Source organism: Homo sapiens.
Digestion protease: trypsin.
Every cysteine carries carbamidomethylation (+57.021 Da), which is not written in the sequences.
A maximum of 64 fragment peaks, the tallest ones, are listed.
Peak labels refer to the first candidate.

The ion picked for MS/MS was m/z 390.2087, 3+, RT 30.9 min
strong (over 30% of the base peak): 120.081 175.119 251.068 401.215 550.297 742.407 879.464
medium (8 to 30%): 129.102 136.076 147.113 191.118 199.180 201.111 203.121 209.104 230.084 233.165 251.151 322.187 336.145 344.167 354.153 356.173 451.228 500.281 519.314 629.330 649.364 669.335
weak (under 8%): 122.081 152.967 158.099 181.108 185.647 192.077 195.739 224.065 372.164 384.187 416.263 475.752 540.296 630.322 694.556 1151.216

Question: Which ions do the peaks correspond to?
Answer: 120.081 [Imm-F], 742.407 [y6], 401.215 [y3], 879.464 [y7], 175.119 [y1], 191.118 [a2], 629.330 [y5], 209.104 [internal AH], 322.187 [internal AHL], 356.173 [internal FAH], 500.281 [y4], 251.151 [internal HL], 451.228 [internal AHLQ[Deamidated]], 201.111 [y3 2+], 669.335 [b6], 540.296 [b5], 384.187 [y3-NH3], 475.752 [y8 2+], 181.108 [internal AH-CO]

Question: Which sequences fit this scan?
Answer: {"AFAHLQ[Deamidated]VPER": "99%"}

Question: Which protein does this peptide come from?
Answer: Basement membrane-specific heparan sulfate proteoglycan core protein (HSPG2, P98160), residues 3652 to 3661.

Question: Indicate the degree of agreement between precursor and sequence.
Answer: Taking 390.2085 as the calculated m/z, the error equals +0.5 ppm.

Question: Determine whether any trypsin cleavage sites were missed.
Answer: None.

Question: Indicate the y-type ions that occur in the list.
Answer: y1, y3, y4, y5, y6, y7 and y8.